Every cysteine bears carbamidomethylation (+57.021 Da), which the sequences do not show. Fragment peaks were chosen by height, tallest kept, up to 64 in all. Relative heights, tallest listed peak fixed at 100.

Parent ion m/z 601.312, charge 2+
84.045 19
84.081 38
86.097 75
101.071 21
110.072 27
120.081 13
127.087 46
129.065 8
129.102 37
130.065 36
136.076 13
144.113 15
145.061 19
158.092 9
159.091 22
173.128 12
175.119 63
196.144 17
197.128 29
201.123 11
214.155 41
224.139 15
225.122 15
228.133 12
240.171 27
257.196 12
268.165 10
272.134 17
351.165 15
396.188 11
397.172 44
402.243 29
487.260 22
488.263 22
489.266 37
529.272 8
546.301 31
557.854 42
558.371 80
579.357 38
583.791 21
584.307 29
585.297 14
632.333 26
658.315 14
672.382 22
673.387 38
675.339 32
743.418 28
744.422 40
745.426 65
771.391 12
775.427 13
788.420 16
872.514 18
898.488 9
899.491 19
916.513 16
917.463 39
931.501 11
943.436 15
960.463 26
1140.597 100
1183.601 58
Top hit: QLGDLEAK(+43.01)ER
Confidence: high
Molecular formula: C49H84N16O19
Theoretical neutral mass: 1200.6099 Da
Precursor neutral mass: 1200.609 Da
Marked peaks:
- 84.05: imm. E-H2O
- 86.10: imm. L/I
- 101.07: a(1)
- 158.09: y(1)-NH3
- 175.12: y(1)
- 214.16: a(2)
- 224.14: b(2)-H2O
- 225.12: b(2)-NH3
- 396.19: b(4)-H2O
- 397.17: b(4)-NH3
- 529.27: y(4)-NH3
- 546.30: y(4)
- 658.32: y(5)-NH3
- 675.34: y(5)
- 771.39: y(6)-NH3
- 788.42: y(6)
- 943.44: y(8)-NH3
- 960.46: y(8)

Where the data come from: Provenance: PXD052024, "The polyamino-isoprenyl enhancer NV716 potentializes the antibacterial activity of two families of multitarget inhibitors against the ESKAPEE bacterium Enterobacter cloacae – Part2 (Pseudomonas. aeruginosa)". Taxon: Pseudomonas aeruginosa BWHPSA046. For digestion, trypsin was used. Instrument: Q Exactive Plus. Charge deconvolution was applied to those fragments whose charge was readable.